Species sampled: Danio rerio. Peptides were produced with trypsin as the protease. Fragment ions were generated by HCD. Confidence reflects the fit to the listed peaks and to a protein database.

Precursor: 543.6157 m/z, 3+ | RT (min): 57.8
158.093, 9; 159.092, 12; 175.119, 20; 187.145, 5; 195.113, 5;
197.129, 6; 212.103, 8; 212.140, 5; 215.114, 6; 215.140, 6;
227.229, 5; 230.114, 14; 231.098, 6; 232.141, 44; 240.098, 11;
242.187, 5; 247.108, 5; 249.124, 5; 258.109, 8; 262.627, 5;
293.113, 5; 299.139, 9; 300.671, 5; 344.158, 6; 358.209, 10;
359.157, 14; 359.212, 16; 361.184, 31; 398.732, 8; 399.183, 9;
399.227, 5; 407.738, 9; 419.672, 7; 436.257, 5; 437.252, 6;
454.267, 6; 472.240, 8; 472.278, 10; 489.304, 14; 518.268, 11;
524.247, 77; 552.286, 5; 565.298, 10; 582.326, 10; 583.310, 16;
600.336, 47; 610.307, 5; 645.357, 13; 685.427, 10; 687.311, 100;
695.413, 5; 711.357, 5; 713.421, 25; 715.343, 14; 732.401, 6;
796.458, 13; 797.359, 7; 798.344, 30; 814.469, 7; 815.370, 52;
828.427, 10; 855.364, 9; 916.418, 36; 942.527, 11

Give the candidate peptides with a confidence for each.
KLTEQITQYYEGR
Assignment confidence: 99%
Other possibilities: none close

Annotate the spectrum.
158.093 -> y1-NH3, 175.119 -> y1, 187.145 -> internal LT-CO, 197.129 -> internal LT-H2O, 212.103 -> internal TQ-H2O, 215.114 -> y2-NH3, 215.140 -> internal LT, 230.114 -> internal TQ, 231.098 -> internal TE, 232.141 -> y2, 240.098 -> internal EQ-H2O, 242.187 -> b2, 258.109 -> internal EQ, 262.627 -> y4++, 293.113 -> internal YE, 300.671 -> b5++, 344.158 -> y5++, 359.157 -> internal TEQ, 361.184 -> y3, 398.732 -> b7-H2O++, 399.183 -> y6-H2O++, 399.227 -> b7-NH3++, 407.738 -> b7++, 454.267 -> b4-H2O, 472.240 -> internal LTEQ, 472.278 -> b4, 524.247 -> y4, 582.326 -> b5-H2O, 583.310 -> b5-NH3, 600.336 -> b5, 685.427 -> a6, 687.311 -> y5, 695.413 -> b6-H2O, 713.421 -> b6, 796.458 -> b7-H2O, 797.359 -> y6-H2O, 798.344 -> y6-NH3, 814.469 -> b7, 815.370 -> y6, 916.418 -> y7, 942.527 -> b8